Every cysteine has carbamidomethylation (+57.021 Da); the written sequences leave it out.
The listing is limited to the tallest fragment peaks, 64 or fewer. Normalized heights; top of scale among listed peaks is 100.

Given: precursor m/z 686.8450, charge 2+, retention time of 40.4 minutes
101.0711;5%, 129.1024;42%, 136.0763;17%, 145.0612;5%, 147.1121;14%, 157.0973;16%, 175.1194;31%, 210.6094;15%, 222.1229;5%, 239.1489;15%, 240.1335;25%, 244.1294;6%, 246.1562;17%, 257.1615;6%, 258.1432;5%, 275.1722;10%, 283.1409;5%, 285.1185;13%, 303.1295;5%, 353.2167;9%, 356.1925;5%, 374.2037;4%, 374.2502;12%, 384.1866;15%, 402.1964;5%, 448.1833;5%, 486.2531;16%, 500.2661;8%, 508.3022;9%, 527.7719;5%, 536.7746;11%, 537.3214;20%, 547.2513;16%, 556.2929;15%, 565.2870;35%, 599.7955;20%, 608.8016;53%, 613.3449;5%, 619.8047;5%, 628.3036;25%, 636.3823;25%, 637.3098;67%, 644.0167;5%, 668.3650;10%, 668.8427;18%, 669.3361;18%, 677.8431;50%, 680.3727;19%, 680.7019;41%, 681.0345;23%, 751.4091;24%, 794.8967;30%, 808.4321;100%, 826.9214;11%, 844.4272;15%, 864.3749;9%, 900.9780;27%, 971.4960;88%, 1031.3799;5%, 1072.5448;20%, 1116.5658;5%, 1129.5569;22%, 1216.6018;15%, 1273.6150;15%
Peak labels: y1 +R 175.1194 | y2 +A 246.1562 | y3 +K 374.2502 | y4 +Y 537.3214 | y5 +V 636.3823 | y6 +D 751.4091 | y7 +G 808.4321 | y8 +Y 971.4960 | y8(2+) 486.2531 | y9 +T 1072.5448 | y9(2+) 536.7746 | y10 +G 1129.5569 | y10(2+) 565.2870 | y11 +S 1216.6018 | y11(2+) 608.8016 | y12 +G 1273.6150 | y12(2+) 637.3098 | b2 +VG 157.0973 | b3 +S 244.1294 | b5 +GT 402.1964 | b12(2+) 599.7955 | y9-H2O(2+) 527.7719 | y12-H2O(2+) 628.3036 | b4-H2O 283.1409 | b5-H2O 384.1866 | b6-H2O 547.2513 | a2 129.1024 | a5 374.2037 | precursor-H2O(2+) 677.8431 | internal GS 145.0612 | internal GSGT 303.1295 | imm. Y 136.0763
Top hit: VGSGTYGDVYKAR (very strong, 99%)
Mods: none | Calculated monoisotopic mass: 1371.6783 Da | Error: -2.1 ppm | Backbone bonds with an ion: 12 of 12 | Observed mass: 1371.675 Da | Residues the ladder does not order: none

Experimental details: Sample species: Homo sapiens. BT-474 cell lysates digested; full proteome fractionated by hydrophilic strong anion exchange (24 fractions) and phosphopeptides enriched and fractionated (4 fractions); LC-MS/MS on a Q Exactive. The sample: material: cultured breast cancer cells. The peptides result from digestion with trypsin. Acquired with HCD fragmentation.